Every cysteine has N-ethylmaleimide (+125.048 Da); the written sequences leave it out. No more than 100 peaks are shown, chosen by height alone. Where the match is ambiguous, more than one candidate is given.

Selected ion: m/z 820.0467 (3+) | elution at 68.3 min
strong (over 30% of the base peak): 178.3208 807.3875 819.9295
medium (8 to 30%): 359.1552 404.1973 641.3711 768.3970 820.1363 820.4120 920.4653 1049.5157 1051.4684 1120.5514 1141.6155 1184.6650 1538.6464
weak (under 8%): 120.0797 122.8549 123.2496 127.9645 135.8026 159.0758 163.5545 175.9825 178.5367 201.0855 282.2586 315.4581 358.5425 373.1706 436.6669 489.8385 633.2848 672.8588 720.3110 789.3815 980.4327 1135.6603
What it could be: {"LFEQDSPYATGEAEIPSEEFAK": "probable"}
Mods: none | Elemental formula: C110H160N24O40 | Calculated monoisotopic mass: 2457.1224 Da | Precursor mass error: -1.7 ppm | Cleavages seen: 8 of 21 | Species: Rhodotorula toruloides | Precursor neutral mass: 2457.118 Da | Stretches of unproven order: L1-D5, P7-Y8, T10-E12, P16-K22
Annotated peaks:
120.0797  immonium F
159.0758  int TG
201.0855  int EA
359.1552  int ATGE
404.1973  y7++
633.2848  b5
720.3110  b6
789.3815  y7-H2O
807.3875  y7
920.4653  y8
980.4327  b8
1049.5157  y9
1051.4684  b9
1120.5514  y10
1538.6464  b14

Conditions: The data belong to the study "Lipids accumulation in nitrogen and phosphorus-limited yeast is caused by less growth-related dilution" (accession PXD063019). The study covers Yarrowia lipolytica and Rhodotorula toruloides. The sample: strain: IFO0880; material: cells; method: label-free data-dependent acquisition, Orbitrap Fusion Lumos. The peptides come from proteins digested with trypsin. Fragmented by HCD.